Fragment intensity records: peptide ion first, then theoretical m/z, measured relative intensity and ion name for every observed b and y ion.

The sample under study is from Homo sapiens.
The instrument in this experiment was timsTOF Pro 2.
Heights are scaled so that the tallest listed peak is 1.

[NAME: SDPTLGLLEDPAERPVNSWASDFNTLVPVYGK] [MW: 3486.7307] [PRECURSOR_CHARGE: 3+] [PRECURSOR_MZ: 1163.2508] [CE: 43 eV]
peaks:
563.319 0.476 = y(5)
662.387 0.610 = y(6)
684.356 0.708 = b(7)
797.440 1.000 = b(8)
798.906 0.829 = y(14)++
1039.513 0.598 = b(19)++
1041.510 0.976 = b(10)
1252.657 0.110 = y(11)
1346.156 0.598 = y(24)++
1402.698 0.963 = y(25)++
1463.217 0.110 = b(27)++
END

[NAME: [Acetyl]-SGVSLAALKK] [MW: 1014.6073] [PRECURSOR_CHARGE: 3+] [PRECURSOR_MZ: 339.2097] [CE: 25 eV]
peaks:
275.208 0.802 = y(2)
388.292 0.698 = y(3)
459.329 0.885 = y(4)
530.366 0.646 = y(5)
643.450 1.000 = y(6)
730.482 0.844 = y(7)
END

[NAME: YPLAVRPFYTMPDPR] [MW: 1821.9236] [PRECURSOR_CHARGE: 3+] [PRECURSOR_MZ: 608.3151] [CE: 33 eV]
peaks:
272.172 0.597 = y(2)
374.207 0.255 = b(3)
484.251 0.651 = y(4)
544.313 0.685 = b(5)
554.303 0.906 = b(9)++
604.827 0.658 = b(10)++
615.292 0.409 = y(5)
640.316 0.060 = y(10)++
670.347 0.228 = b(11)++
689.850 0.631 = y(11)++
700.414 0.335 = b(6)
716.340 0.322 = y(6)
725.369 1.000 = y(12)++
776.387 0.611 = b(13)++
781.911 0.812 = y(13)++
830.437 0.221 = y(14)++
944.535 0.289 = b(8)
1107.599 0.335 = b(9)
1123.524 0.228 = y(9)
1208.646 0.242 = b(10)
END

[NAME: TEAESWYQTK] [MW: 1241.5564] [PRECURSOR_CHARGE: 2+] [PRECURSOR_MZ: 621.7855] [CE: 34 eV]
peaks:
231.098 0.351 = b(2)
302.135 0.312 = b(3)
376.219 0.337 = y(3)
431.177 0.376 = b(4)
518.209 0.351 = b(5)
539.282 0.415 = y(4)
725.362 0.230 = y(5)
812.394 1.000 = y(6)
941.436 0.681 = y(7)
1012.473 0.720 = y(8)
1141.516 0.347 = y(9)
END

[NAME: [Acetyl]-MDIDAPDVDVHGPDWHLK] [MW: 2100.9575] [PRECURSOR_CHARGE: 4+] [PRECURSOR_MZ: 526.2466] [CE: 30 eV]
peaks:
397.256 0.776 = y(3)
426.722 0.203 = y(7)++
495.251 0.136 = y(8)++
544.785 0.525 = y(9)++
583.335 0.416 = y(4)
602.299 0.584 = y(10)++
625.772 0.139 = b(11)++
651.833 0.372 = y(11)++
698.362 0.183 = y(5)
702.809 0.254 = b(13)++
709.347 1.000 = y(12)++
757.873 0.277 = y(13)++
793.392 0.369 = y(14)++
795.415 0.304 = y(6)
850.905 0.274 = y(15)++
852.436 0.507 = y(7)
853.362 0.395 = b(15)++
907.447 0.212 = y(16)++
921.891 0.319 = b(16)++
978.433 0.106 = b(17)++
989.495 0.274 = y(8)
1088.564 0.168 = y(9)
1203.591 0.150 = y(10)
END

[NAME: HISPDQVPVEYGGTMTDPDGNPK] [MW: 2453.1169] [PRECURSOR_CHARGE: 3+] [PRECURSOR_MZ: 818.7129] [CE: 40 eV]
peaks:
338.182 0.402 = b(3)
389.198 0.449 = b(7)++
415.230 0.449 = y(4)
437.725 0.441 = b(8)++
487.259 0.535 = b(9)++
487.716 0.414 = y(9)++
530.257 0.234 = y(5)
550.262 0.188 = b(5)
551.780 0.410 = b(10)++
627.310 0.793 = y(6)
633.312 0.250 = b(11)++
661.822 0.484 = b(12)++
676.793 0.340 = y(13)++
678.321 0.773 = b(6)
690.333 0.348 = b(13)++
740.857 0.484 = b(14)++
741.314 0.219 = y(14)++
742.337 0.594 = y(7)
777.389 1.000 = b(7)
790.849 0.367 = y(15)++
839.375 0.547 = y(16)++
843.384 0.801 = y(8)
874.442 0.230 = b(8)
888.909 0.301 = y(17)++
973.510 0.402 = b(9)
974.425 0.160 = y(9)
1075.472 0.160 = y(10)
1102.494 0.340 = y(21)++
1102.553 0.516 = b(10)
1132.494 0.637 = y(11)
1189.515 0.180 = y(12)
1265.616 0.223 = b(11)
1322.638 0.223 = b(12)
1352.579 0.340 = y(13)
1480.707 0.184 = b(14)
1481.621 0.172 = y(14)
1677.742 0.082 = y(16)
END

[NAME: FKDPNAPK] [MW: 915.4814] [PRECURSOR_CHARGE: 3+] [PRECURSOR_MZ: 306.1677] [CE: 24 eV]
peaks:
315.203 0.793 = y(3)
391.198 1.000 = b(3)
429.246 0.494 = y(4)
488.250 0.874 = b(4)
526.298 0.942 = y(5)
602.293 0.552 = b(5)
641.325 0.598 = y(6)
END

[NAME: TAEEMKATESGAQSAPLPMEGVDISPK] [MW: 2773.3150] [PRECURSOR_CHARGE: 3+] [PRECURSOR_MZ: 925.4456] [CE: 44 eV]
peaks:
496.224 0.262 = b(9)++
536.771 0.445 = y(10)++
559.309 0.378 = y(5)
562.218 0.323 = b(5)
568.250 0.561 = b(11)++
603.769 0.951 = b(12)++
641.839 0.829 = y(12)++
667.798 0.482 = b(13)++
677.358 0.878 = y(13)++
711.314 1.000 = b(14)++
715.398 0.348 = y(7)
746.833 0.561 = b(15)++
761.350 0.677 = b(7)
795.359 0.415 = b(16)++
844.441 0.213 = y(8)
862.398 0.366 = b(8)
900.428 0.622 = b(18)++
975.482 0.287 = y(9)
991.440 0.549 = b(9)
1072.534 0.213 = y(10)
1078.472 0.317 = b(10)
1135.494 0.293 = b(11)
1185.618 0.122 = y(11)
1206.531 0.579 = b(12)
1282.671 0.323 = y(12)
1334.589 0.232 = b(13)
1440.740 0.311 = y(14)
1492.658 0.342 = b(15)
END

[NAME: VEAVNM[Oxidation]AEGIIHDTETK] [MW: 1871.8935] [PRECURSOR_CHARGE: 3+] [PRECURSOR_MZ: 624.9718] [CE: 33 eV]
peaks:
229.118 0.274 = b(2)
248.160 0.295 = y(2)
300.155 0.391 = b(3)
478.251 0.342 = y(4)
478.756 0.192 = y(8)++
507.267 0.324 = y(9)++
571.788 0.199 = y(10)++
593.278 0.327 = y(5)
607.307 0.395 = y(11)++
660.302 0.071 = b(6)
680.824 0.662 = y(12)++
730.337 0.488 = y(6)
731.339 0.192 = b(7)
737.846 1.000 = y(13)++
787.380 0.420 = y(14)++
822.898 0.573 = y(15)++
843.421 0.313 = y(7)
887.420 0.359 = y(16)++
1013.526 0.249 = y(9)
1142.569 0.075 = y(10)
1143.571 0.149 = b(11)
1213.606 0.569 = y(11)
1474.684 0.149 = y(13)
END

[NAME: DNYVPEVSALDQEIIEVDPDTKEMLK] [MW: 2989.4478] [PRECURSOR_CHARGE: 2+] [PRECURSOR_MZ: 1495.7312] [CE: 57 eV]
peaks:
391.237 1.000 = y(3)
492.209 0.412 = b(4)
589.262 0.608 = b(5)
817.373 0.706 = b(7)
961.502 0.637 = y(8)
1076.529 0.853 = y(9)
1088.526 0.784 = b(10)
1175.598 0.206 = y(10)
1203.553 0.774 = b(11)
1331.611 0.569 = b(12)
1573.738 0.441 = b(14)
END

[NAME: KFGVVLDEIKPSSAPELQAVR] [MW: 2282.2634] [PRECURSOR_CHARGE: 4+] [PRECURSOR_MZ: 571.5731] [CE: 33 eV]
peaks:
274.187 0.133 = y(2)
333.192 0.099 = b(3)
345.224 0.181 = y(3)
406.735 0.641 = y(7)++
432.261 0.196 = b(4)
442.253 0.157 = y(8)++
473.283 0.242 = y(4)
531.329 0.284 = b(5)
577.812 0.147 = y(11)++
586.367 1.000 = y(5)
613.861 0.120 = b(11)++
644.413 0.181 = b(6)
698.401 0.189 = y(13)++
700.893 0.141 = b(13)++
715.410 0.429 = y(6)
736.411 0.202 = b(14)++
759.440 0.228 = b(7)
812.462 0.370 = y(7)
820.436 0.152 = y(15)++
849.459 0.308 = b(16)++
883.500 0.106 = y(8)
888.483 0.274 = b(8)
970.532 0.014 = y(9)
1001.567 0.324 = b(9)
1004.557 0.058 = y(19)++
1005.549 0.069 = b(19)++
1057.564 0.136 = y(10)
1129.662 0.122 = b(10)
1154.616 0.064 = y(11)
1282.711 0.075 = y(12)
1313.746 0.056 = b(12)
1639.865 0.014 = y(15)
END

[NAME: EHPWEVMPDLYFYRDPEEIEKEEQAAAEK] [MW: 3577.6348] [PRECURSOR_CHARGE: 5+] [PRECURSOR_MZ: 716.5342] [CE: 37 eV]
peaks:
267.109 0.223 = b(2)
276.155 0.479 = y(2)
347.193 0.213 = y(3)
389.680 0.177 = b(6)++
418.230 0.133 = y(4)
455.200 0.184 = b(7)++
489.267 0.211 = y(5)
502.256 0.383 = y(9)++
503.726 0.232 = b(8)++
550.241 0.184 = b(4)
561.240 0.230 = b(9)++
566.778 0.232 = y(10)++
617.325 0.198 = y(6)
623.320 0.428 = y(11)++
679.283 0.705 = b(5)
687.841 0.237 = y(12)++
699.313 0.119 = b(11)++
746.368 0.293 = y(7)
778.352 1.000 = b(6)
800.889 0.242 = y(14)++
858.402 0.097 = y(15)++
875.411 0.266 = y(8)
909.392 0.390 = b(7)
936.453 0.215 = y(16)++
989.943 0.109 = b(15)++
1003.505 0.160 = y(9)
1017.984 0.128 = y(17)++
1091.519 0.211 = y(18)++
1121.472 0.213 = b(9)
1132.548 0.174 = y(10)
1173.050 0.186 = y(19)++
1229.592 0.245 = y(20)++
1245.632 0.150 = y(11)
1287.106 0.157 = y(21)++
1288.576 0.092 = b(20)++
END

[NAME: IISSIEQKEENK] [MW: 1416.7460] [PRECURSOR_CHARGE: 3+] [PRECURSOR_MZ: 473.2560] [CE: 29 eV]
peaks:
147.113 0.100 = y(1)
390.198 0.689 = y(3)
519.241 0.900 = y(4)
596.296 0.911 = y(10)++
647.336 0.633 = y(5)
775.394 0.800 = y(6)
904.437 1.000 = y(7)
1017.521 0.444 = y(8)
1104.553 0.411 = y(9)
1191.585 0.500 = y(10)
END

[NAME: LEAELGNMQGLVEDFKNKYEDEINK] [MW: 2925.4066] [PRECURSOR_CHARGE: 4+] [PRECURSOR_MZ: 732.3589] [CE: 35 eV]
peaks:
243.134 0.672 = b(2)
314.171 0.416 = b(3)
374.180 0.620 = y(6)++
374.240 0.453 = y(3)
443.214 0.613 = b(4)
455.711 0.628 = y(7)++
503.282 0.569 = y(4)
556.298 0.649 = b(5)
613.319 0.482 = b(6)
618.309 0.745 = y(5)
640.828 0.533 = y(10)++
714.362 0.920 = y(11)++
727.362 0.664 = b(7)
747.352 0.467 = y(6)
771.875 0.737 = y(12)++
836.397 0.591 = y(13)++
858.403 0.985 = b(8)
885.931 1.000 = y(14)++
887.938 0.715 = b(16)++
910.415 0.817 = y(7)
942.473 0.336 = y(15)++
944.959 0.672 = b(17)++
970.984 0.774 = y(16)++
1009.007 0.672 = b(18)++
1035.013 0.504 = y(17)++
1043.483 0.321 = b(10)
1100.533 0.700 = y(18)++
1152.553 0.241 = y(9)
1156.567 0.379 = b(11)
1186.065 0.511 = y(20)++
1242.607 0.584 = y(21)++
1542.743 0.409 = y(12)
END